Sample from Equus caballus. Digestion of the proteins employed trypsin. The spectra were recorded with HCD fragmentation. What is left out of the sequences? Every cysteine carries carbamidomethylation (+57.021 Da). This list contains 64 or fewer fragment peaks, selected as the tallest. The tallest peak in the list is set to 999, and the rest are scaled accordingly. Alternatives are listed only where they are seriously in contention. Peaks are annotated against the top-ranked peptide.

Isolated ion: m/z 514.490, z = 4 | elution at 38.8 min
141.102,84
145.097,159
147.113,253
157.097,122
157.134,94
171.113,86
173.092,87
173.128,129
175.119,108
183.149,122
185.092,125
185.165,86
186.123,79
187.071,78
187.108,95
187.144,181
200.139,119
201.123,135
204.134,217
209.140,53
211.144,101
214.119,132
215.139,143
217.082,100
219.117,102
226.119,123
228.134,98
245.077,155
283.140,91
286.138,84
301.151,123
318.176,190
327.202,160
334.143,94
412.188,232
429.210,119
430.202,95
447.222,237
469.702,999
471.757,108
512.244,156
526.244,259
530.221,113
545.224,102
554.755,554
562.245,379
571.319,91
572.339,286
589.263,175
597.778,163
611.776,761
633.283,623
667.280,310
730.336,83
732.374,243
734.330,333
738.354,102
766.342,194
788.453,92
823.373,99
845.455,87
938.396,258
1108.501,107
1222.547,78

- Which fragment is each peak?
  147.113 -> y1 +K | 204.134 -> y2 +G | 318.176 -> y3 +N | 447.222 -> y4 +E | 562.245 -> y5 +D | 633.283 -> y6 +A | 734.330 -> y7 +T | 245.077 -> b2 +DE | 530.221 -> b4 +ER | 667.280 -> b5 +H | 334.143 -> b5²⁺ | 766.342 -> b6 +V | 823.373 -> b7 +G | 412.188 -> b7²⁺ | 938.396 -> b8 +D | 469.702 -> b8²⁺ | 526.244 -> b9²⁺ +L | 1108.501 -> b10 +G | 554.755 -> b10²⁺ | 1222.547 -> b11 +N | 611.776 -> b11²⁺ | 186.123 -> y2-H2O | 187.108 -> y2-NH3 | 301.151 -> y3-NH3 | 429.210 -> y4-H2O | 545.224 -> y5-NH3 | 738.354 -> b14-H2O²⁺ | 217.082 -> a2 | 145.097 -> TA-CO internal | 157.097 -> VG internal | 171.113 -> LG internal | 173.092 -> TA internal | 173.128 -> VT-CO internal | 187.071 -> AD internal | 201.123 -> VT internal | 214.119 -> NV internal | 286.138 -> GDL internal

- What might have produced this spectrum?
  DEERHVGDLGNVTADENGK
Match confidence: 99%
Could also be: none in contention

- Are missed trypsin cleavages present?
  The number of missed sites is 1: after R4.